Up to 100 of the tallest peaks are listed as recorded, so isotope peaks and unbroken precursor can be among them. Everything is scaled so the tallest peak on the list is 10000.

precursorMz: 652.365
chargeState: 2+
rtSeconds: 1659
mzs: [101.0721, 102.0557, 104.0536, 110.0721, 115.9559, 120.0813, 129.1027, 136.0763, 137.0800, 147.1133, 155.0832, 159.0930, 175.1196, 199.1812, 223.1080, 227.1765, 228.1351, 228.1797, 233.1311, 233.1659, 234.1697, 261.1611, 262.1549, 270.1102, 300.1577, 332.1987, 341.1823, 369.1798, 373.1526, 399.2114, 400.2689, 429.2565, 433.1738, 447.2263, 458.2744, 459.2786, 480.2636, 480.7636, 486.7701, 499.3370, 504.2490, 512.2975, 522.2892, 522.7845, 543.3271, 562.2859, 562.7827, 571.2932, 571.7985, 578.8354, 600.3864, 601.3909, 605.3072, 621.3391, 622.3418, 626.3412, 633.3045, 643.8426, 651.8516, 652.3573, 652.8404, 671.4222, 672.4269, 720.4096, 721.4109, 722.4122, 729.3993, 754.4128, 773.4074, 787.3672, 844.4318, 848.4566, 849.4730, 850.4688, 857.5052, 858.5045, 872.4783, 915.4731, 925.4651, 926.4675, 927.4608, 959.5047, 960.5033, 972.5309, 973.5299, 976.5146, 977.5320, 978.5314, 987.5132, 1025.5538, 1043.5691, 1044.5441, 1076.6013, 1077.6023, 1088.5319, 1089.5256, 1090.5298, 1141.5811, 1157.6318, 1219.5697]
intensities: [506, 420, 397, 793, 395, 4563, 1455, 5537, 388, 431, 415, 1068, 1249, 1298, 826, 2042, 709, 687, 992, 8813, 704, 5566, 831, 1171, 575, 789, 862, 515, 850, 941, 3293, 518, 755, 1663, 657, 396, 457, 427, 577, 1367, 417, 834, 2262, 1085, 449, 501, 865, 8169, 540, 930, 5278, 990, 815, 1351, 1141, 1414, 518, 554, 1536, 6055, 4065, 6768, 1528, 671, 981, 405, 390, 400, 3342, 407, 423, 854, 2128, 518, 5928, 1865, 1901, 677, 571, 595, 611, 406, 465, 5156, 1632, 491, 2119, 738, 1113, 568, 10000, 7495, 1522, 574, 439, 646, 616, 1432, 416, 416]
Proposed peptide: FLADWATVPRK
Confidence in the match: secure, 99%
Modifications: none
Formula: C62H94N16O15
Explained intensity: 47%
Protein match: Probable transaldolase (tal, A0A1M6KCQ2)
Interpreted peaks:
mz,ion
120.0813,F immonium
129.1027,y1-H2O
147.1133,y1
159.0930,W immonium
233.1659,a2
234.1697,a2+i
261.1611,b2
300.1577,int. LAD
332.1987,b3
373.1526,int. ADW
400.2689,y3
429.2565,y7²⁺
447.2263,b4
486.7701,y8²⁺
499.3370,y4
522.2892,y9²⁺
578.8354,y10²⁺
600.3864,y5
601.3909,y5+i
605.3072,a5
633.3045,b5
671.4222,y6
672.4269,y6+i
857.5052,y7
858.5045,y7+i
972.5309,y8
973.5299,y8+i
1025.5538,y9-H2O
1043.5691,y9

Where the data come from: organism=Desulfofundulus sp. TPOSR. The proteins had been digested by trypsin. Fragmentation: HCD; instrument: Orbitrap Exploris 480.